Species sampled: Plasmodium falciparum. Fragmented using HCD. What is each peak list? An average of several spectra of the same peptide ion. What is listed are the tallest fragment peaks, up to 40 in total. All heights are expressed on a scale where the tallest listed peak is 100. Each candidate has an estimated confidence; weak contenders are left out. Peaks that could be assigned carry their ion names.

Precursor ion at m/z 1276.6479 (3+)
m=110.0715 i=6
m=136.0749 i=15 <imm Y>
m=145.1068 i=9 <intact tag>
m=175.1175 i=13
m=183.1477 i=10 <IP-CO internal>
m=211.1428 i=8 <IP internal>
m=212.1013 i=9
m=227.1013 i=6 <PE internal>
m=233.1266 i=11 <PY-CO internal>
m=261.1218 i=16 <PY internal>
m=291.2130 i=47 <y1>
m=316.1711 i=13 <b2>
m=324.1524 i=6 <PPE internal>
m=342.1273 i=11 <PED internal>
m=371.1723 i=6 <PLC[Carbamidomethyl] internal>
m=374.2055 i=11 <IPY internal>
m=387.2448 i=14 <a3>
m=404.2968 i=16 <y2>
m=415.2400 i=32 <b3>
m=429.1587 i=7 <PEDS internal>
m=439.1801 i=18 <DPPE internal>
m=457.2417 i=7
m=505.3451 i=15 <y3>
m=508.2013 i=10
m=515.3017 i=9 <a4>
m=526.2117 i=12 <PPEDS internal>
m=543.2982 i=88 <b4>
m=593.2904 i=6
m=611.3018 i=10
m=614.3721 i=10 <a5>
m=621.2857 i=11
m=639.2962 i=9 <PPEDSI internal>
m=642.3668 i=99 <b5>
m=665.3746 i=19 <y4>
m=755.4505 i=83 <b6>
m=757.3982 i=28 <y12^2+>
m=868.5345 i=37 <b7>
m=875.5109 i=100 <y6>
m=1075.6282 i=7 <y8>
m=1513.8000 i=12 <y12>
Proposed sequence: [iTRAQ4plex]-GNVQVIIPYLTQSYNDSYDPPEDSIPLC[Carbamidomethyl]TLK[iTRAQ4plex] (fairly confident, 90%)
Mods: an iTRAQ 4-plex tag on the N-terminus, carbamidomethylation on C28 and an iTRAQ 4-plex tag on K31
Chemical formula: C166[13C]6H267N39[15N]2O55S
Calculated mass: 3826.9219 Da
Backbone bonds with an ion: 13 of 30
Residues the ladder does not order: G1-N2, P8-D19, P20-D23, S24-I25, P26-L27